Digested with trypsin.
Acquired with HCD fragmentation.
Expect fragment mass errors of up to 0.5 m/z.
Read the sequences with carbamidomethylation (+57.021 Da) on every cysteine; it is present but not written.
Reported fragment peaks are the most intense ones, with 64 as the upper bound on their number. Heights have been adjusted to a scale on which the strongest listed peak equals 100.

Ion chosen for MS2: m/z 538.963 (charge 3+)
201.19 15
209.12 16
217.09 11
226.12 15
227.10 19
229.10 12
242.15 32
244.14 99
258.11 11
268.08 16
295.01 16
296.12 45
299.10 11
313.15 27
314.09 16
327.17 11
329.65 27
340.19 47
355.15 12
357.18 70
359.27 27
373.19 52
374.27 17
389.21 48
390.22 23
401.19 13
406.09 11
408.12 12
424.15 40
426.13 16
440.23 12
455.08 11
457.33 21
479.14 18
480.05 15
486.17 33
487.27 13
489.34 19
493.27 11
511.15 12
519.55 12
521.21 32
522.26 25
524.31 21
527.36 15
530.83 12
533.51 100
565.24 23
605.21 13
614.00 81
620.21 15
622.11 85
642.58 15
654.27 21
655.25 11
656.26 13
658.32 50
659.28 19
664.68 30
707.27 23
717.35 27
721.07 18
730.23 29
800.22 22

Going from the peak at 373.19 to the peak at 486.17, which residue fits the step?
The spacing comes out at 112.98. That corresponds to leucine or isoleucine (L/I), residue mass 113.08.

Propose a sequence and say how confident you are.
{"RTDLPAFRPGDTLR": "99%"}

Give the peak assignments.
258.11 is b2; 355.15 is b3-H2O; 373.19 is b3; 374.27 is b3 iso1; 389.21 is y3; 401.19 is b7^2; 486.17 is b4; 487.27 is b4 iso1; 565.24 is y10^2 or b5-H2O; 614.00 is b11^2; 622.11 is y11^2; 654.27 is b6; 655.25 is b6 iso1; 658.32 is y6; 659.28 is y6 iso1; 664.68 is b12^2; 721.07 is b13^2 or y13-H2O^2

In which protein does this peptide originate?
Large ribosomal subunit protein bL19 (rplS, O31742), residues 14 to 27.